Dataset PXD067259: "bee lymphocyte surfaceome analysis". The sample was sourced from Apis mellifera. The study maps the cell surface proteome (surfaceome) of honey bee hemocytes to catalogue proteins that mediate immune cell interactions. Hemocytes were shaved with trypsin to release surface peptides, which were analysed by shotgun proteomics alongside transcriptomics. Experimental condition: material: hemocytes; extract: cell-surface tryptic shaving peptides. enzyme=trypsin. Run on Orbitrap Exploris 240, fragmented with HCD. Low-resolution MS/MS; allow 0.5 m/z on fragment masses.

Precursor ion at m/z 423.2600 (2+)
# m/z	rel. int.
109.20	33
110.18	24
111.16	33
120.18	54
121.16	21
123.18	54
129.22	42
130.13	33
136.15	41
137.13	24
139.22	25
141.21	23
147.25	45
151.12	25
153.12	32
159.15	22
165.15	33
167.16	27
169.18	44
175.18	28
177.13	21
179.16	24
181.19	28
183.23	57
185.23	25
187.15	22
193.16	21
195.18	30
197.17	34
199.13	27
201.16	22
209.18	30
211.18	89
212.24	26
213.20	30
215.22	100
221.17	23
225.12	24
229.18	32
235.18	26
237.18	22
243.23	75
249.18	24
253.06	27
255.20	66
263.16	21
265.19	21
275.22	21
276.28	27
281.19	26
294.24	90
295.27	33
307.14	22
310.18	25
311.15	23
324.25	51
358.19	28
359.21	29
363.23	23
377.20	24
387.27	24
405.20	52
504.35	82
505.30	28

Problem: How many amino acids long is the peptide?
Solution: 7 residues in total.

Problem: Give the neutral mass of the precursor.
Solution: 844.505 Da, the result of (m/z minus 1.00728) times 2.

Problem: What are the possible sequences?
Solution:
1. LEVPIFK - probable

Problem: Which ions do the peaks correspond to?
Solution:
mz,ion
147.25,y1
294.24,y2
504.35,y4
243.23,b2
225.12,b2-H2O
324.25,b3-H2O
215.22,a2
120.18,immonium F
505.30,y4 M+1

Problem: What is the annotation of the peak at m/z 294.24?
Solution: m/z 294.24 corresponds to y2, i.e. the last 2 residues (FK), charge 1+.